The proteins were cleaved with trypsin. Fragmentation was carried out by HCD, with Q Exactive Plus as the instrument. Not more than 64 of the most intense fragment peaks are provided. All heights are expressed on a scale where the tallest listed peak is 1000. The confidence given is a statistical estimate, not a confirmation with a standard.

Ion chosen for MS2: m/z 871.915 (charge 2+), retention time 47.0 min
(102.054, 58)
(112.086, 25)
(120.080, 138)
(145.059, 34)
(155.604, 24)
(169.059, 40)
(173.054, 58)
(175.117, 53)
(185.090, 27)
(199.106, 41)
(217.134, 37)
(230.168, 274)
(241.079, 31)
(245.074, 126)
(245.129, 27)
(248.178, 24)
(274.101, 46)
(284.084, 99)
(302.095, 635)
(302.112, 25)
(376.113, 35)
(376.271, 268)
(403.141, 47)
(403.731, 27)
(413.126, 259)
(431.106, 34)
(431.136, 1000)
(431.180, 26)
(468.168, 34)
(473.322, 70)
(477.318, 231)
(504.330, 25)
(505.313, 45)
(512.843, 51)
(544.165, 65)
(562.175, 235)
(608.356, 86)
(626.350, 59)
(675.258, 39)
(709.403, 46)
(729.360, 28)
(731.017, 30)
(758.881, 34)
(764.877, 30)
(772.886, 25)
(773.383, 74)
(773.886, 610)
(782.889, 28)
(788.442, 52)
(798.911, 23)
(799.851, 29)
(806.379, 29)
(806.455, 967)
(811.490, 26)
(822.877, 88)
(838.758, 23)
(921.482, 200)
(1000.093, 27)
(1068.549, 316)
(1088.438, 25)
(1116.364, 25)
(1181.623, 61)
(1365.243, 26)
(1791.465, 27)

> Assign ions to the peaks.
431.136 = b_4; 806.455 = y_5; 302.095 = b_3; 1068.549 = y_7; 230.168 = whole tag; 376.271 = y_1; 413.126 = b_4-H2O; 562.175 = b_5; 477.318 = y_2; 921.482 = y_6; 120.080 = imm(F); 245.074 = DE internal; 284.084 = b_3-H2O; 608.356 = y_3; 544.165 = b_5-H2O; 1181.623 = y_8; 173.054 = GD internal; 102.054 = a_1; 788.442 = y_5-H2O; 403.141 = a_4; 274.101 = a_3; 709.403 = y_4; 199.106 = PT internal; 169.059 = b_2-H2O; 675.258 = b_6; 217.134 = MI-CO internal; 376.113 = DEM internal; 145.059 = GD-CO internal; 245.129 = MI internal

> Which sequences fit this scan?
[Acetyl]-SGDEMIFDPTMTK[TMT6plex] (99%)